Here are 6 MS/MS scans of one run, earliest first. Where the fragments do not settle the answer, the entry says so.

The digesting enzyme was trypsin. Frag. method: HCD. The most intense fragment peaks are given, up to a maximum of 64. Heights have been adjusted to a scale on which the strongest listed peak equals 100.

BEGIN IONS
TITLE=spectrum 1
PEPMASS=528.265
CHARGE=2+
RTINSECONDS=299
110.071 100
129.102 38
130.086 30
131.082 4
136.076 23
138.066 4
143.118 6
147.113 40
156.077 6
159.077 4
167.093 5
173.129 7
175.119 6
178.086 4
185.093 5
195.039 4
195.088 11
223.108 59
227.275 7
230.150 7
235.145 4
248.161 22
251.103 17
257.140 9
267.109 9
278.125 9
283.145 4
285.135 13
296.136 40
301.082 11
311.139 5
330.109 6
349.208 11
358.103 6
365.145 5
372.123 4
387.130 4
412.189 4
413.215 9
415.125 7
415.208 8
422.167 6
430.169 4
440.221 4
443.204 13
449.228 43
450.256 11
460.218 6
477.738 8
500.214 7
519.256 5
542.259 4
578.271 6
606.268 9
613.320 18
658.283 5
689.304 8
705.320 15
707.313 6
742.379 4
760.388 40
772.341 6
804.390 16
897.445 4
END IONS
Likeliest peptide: TGHFYTTTK
Assignment confidence: 99%
PTMs: none; Observed mass: 1054.515 Da; Termini: one end was not made by the enzyme; Stretches of unproven order: none
Assignments: 147.113 is y(1) +K; 248.161 is y(2) +T; 349.208 is y(3) +T; 450.256 is y(4) +T; 613.320 is y(5) +Y; 760.388 is y(6) +F; 897.445 is y(7) +H; 449.228 is y(7)²⁺; 477.738 is y(8)²⁺ +G; 159.077 is b(2) +TG; 296.136 is b(3) +H; 443.204 is b(4) +F; 606.268 is b(5) +Y; 707.313 is b(6) +T; 129.102 is y(1)-H2O; 130.086 is y(1)-NH3; 230.150 is y(2)-H2O; 742.379 is y(6)-H2O; 440.221 is y(7)-H2O²⁺; 278.125 is b(3)-H2O; 689.304 is b(6)-H2O; 131.082 is a(2); 415.208 is a(4); 578.271 is a(5); 519.256 is prec-H2O²⁺; 167.093 is internal GH-CO; 195.088 is internal GH; 257.140 is internal HF-CO; 283.145 is internal FY-CO; 285.135 is internal HF; 311.139 is internal FY; 412.189 is internal FYT; 110.071 is imm H; 136.076 is imm Y

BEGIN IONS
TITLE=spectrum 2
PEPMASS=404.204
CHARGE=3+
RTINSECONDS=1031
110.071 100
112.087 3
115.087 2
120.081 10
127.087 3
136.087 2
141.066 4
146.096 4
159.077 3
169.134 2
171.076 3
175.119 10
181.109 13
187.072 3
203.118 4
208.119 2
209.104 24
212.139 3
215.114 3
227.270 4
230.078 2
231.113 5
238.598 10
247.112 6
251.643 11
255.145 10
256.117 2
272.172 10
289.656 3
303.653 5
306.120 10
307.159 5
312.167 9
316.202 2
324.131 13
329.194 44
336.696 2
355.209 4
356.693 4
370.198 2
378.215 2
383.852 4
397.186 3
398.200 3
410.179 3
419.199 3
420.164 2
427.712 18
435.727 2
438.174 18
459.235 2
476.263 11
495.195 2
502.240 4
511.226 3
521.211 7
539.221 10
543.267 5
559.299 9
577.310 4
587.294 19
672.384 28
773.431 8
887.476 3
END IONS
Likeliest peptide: HADNTLT[-18.0106]FGPR
Assignment confidence: 85%
PTMs: dehydration on T7; Observed mass: 1209.590 Da; Stretches of unproven order: H1-A2
Assignments: 175.119 is y(1) +R; 272.172 is y(2) +P; 329.194 is y(3) +G; 476.263 is y(4) +F; 559.299 is y(5) +T[-18.0106]; 672.384 is y(6) +L; 336.696 is y(6)²⁺; 773.431 is y(7) +T; 887.476 is y(8) +N; 209.104 is b(2) +HA; 324.131 is b(3) +D; 438.174 is b(4) +N; 539.221 is b(5) +T; 255.145 is y(2)-NH3; 312.167 is y(3)-NH3; 459.235 is y(4)-NH3; 378.215 is y(7)-H2O²⁺; 435.727 is y(8)-NH3²⁺; 306.120 is b(3)-H2O; 420.164 is b(4)-H2O; 521.211 is b(5)-H2O; 181.109 is a(2); 410.179 is a(4); 511.226 is a(5); 398.200 is prec-H2O³⁺; 159.077 is internal AD-CO; 187.072 is internal AD; 203.118 is internal T[-18.0106]F-CO; 230.078 is internal DN; 231.113 is internal T[-18.0106]F; 110.071 is imm H; 112.087 is imm R-NH3; 120.081 is imm F

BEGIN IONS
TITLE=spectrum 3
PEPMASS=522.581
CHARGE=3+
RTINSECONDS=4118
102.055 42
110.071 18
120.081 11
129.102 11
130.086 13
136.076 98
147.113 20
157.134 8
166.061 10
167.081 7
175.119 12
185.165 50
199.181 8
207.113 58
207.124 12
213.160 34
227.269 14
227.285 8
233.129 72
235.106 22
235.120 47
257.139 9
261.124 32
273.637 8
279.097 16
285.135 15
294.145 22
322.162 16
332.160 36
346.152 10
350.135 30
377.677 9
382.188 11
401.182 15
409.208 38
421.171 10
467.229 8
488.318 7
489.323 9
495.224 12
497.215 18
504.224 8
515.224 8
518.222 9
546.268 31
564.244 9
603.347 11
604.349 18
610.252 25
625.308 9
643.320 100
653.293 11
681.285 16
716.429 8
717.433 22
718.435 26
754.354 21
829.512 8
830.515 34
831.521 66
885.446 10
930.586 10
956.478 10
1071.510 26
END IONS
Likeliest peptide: PYAYDALEPHFDK
Assignment confidence: 99%
PTMs: none; Observed mass: 1564.721 Da; Termini: one end was not made by the enzyme; Stretches of unproven order: P1-Y2, L7-E8, F11-D12
Assignments: 147.113 is y(1) +K; 409.208 is y(3) +FD; 546.268 is y(4) +H; 273.637 is y(4)²⁺; 643.320 is y(5) +P; 322.162 is y(5)²⁺; 885.446 is y(7) +LE; 956.478 is y(8) +A; 1071.510 is y(9) +D; 261.124 is b(2) +PY; 332.160 is b(3) +A; 495.224 is b(4) +Y; 610.252 is b(5) +D; 681.285 is b(6) +A; 129.102 is y(1)-H2O; 130.086 is y(1)-NH3; 625.308 is y(5)-H2O; 754.354 is y(6)-H2O; 377.677 is y(6)-H2O²⁺; 233.129 is a(2); 467.229 is a(4); 653.293 is a(6); 207.113 is internal YA-CO; 207.124 is internal PH-CO; 235.106 is internal YA; 235.120 is internal PH; 257.139 is internal HF-CO; 279.097 is internal YD; 285.135 is internal HF; 350.135 is internal AYD; 382.188 is internal PHF; 421.171 is internal AYDA; 497.215 is internal PHFD; 102.055 is imm E; 110.071 is imm H; 120.081 is imm F; 136.076 is imm Y

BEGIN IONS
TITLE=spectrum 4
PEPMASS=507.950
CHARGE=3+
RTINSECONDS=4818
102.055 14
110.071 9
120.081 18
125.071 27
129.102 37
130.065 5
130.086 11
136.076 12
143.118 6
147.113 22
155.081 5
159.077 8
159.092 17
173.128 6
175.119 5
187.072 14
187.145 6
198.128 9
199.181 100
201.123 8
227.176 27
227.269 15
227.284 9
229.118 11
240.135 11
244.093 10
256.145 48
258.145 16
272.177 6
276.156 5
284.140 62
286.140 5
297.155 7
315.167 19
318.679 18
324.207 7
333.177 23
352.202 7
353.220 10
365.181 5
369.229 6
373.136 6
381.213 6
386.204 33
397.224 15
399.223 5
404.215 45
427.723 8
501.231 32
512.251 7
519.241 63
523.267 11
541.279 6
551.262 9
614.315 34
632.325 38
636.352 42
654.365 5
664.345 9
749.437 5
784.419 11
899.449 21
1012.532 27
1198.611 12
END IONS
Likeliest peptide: LLPWID[-18.0106]GLLDAGEK
Assignment confidence: 70%
Observed mass: 1520.828 Da
Assignments: 147.113 is y(1) +K; 276.156 is y(2) +E; 333.177 is y(3) +G; 404.215 is y(4) +A; 519.241 is y(5) +D; 632.325 is y(6) +L; 899.449 is y(9) +D[-18.0106]GL; 1012.532 is y(10) +I; 1198.611 is y(11) +W; 227.176 is b(2) +LL; 129.102 is y(1)-H2O; 130.086 is y(1)-NH3; 258.145 is y(2)-H2O; 315.167 is y(3)-H2O; 386.204 is y(4)-H2O; 501.231 is y(5)-H2O; 614.315 is y(6)-H2O; 784.419 is y(8)-H2O; 199.181 is a(2); 159.077 is internal DA-CO; 187.072 is internal DA; 201.123 is internal LD-CO; 229.118 is internal LD; 244.093 is internal DAG; 256.145 is internal PW-CO; 284.140 is internal PW; 373.136 is internal DAGE; 381.213 is internal ID[-18.0106]GL; 397.224 is internal LPW; 399.223 is internal GLLD; 551.262 is internal PWID[-18.0106]G; 664.345 is internal PWID[-18.0106]GL; 102.055 is imm E; 159.092 is imm W

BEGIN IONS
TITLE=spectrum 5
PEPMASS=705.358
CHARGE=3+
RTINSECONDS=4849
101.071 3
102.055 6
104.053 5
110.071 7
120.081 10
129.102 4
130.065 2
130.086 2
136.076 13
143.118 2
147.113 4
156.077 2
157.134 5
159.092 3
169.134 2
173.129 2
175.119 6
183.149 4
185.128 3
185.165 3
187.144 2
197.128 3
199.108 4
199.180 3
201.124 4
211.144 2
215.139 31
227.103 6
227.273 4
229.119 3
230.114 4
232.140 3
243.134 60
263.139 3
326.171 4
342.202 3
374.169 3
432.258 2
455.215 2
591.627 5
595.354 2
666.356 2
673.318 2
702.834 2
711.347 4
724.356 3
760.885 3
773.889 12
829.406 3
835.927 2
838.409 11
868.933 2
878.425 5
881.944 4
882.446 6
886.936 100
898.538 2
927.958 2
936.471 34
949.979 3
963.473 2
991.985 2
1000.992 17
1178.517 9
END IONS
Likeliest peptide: IEVPEVLRPYMNGLEYIG, carrying a sodium ion in place of a proton (+21.982 Da) at an undetermined site
Assignment confidence: 90%
Observed mass: 2113.052 Da
Assignments: 673.318 is y(6); 1178.517 is y(10); 724.356 is y(12)²⁺ +LR; 773.889 is y(13)²⁺ +V; 838.409 is y(14)²⁺ +E; 886.936 is y(15)²⁺ +P; 591.627 is y(15)³⁺; 936.471 is y(16)²⁺ +V; 1000.992 is y(17)²⁺ +E; 243.134 is b(2) +IE; 342.202 is b(3) +V; 881.944 is b(15)²⁺; 963.473 is b(16)²⁺ +Y; 829.406 is y(14)-H2O²⁺; 878.425 is y(15)-NH3²⁺; 927.958 is y(16)-NH3²⁺; 991.985 is y(17)-H2O²⁺; 215.139 is a(2); 169.134 is internal VP-CO; 197.128 is internal VP; 199.108 is internal PE-CO; 201.124 is internal EV-CO; 227.103 is internal PE; 229.119 is internal EV; 326.171 is internal EVP; 455.215 is internal EVPE; 595.354 is internal PEVLR; 102.055 is imm E; 104.053 is imm M; 136.076 is imm Y; 882.446 is b(15)²⁺ 13C

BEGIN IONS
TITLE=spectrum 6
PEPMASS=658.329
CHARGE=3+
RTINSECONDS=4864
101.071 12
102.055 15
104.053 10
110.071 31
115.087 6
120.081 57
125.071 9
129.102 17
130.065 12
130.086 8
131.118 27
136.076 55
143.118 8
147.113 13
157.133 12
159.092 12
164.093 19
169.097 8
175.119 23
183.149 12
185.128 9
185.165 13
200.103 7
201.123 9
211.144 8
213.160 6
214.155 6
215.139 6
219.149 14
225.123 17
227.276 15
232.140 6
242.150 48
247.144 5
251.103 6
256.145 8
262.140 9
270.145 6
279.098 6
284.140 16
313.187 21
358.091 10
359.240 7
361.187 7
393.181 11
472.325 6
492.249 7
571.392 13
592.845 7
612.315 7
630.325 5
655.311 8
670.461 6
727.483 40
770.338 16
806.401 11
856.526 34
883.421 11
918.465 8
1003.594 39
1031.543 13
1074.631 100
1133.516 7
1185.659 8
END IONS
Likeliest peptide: VFNPATPLSYLDYVMDK
Assignment confidence: 99%
PTMs: none; Observed mass: 1971.965 Da; Termini: one end was not made by the enzyme; Stretches of unproven order: V1-F2, P4-T6, P7-L8, S9-Y10
Assignments: 147.113 is y(1) +K; 262.140 is y(2) +D; 393.181 is y(3) +M; 492.249 is y(4) +V; 655.311 is y(5) +Y; 770.338 is y(6) +D; 883.421 is y(7) +L; 1133.516 is y(9) +SY; 247.144 is b(2) +VF; 361.187 is b(3) +N; 630.325 is b(6) +PAT; 129.102 is y(1)-H2O; 130.086 is y(1)-NH3; 612.315 is b(6)-H2O; 219.149 is a(2); 270.145 is internal PAT; 104.053 is imm M; 120.081 is imm F; 136.076 is imm Y